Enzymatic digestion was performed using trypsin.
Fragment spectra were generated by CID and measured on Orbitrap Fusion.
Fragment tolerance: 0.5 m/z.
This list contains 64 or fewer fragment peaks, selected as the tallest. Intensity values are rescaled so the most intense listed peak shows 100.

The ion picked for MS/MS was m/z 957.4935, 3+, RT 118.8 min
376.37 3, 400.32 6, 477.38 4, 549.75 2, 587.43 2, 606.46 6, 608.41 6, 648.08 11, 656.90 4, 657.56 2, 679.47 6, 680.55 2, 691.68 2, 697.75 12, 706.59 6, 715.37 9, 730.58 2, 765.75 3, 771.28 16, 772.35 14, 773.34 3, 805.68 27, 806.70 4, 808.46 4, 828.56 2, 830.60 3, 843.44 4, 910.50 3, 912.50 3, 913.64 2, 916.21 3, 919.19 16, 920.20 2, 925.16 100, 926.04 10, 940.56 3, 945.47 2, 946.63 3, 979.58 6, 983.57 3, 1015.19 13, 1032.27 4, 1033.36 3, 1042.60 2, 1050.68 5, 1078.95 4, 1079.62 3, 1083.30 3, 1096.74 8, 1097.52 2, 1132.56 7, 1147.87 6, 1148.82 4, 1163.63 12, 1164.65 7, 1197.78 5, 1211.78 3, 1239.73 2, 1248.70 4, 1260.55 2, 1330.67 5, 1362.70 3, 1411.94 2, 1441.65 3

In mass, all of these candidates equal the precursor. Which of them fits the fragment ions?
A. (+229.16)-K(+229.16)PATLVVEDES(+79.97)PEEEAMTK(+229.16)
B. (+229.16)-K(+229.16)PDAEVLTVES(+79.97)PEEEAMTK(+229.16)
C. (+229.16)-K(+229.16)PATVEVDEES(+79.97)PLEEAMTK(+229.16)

B fits best. Count of matched b and y ions: 15 for A, 21 for B and 13 for C.

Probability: 98%
Ion assignments: 925.16 is precursor-H3PO4+++ | 805.68 is b11-H3PO4++ | 771.28 is b10++ | 697.75 is b9-H2O++ | 1163.63 is y8 | 648.08 is b8-H2O++ | 1096.74 is b15++ | 1164.65 is y8 isotope | 606.46 is b7++ | 679.47 is y4 | 706.59 is b9++ | 400.32 is b3++ | 608.41 is y3 | 1330.67 is y9 | 1197.78 is b17++ | 477.38 is y2 | 808.46 is y5 | 1211.78 is b7 | 830.60 is y12++ | 376.37 is y1 | 1083.30 is b16-H3PO4++ | 1441.65 is y10-H2O | 587.43 is b1 | 680.55 is y4 isotope | 1411.94 is b9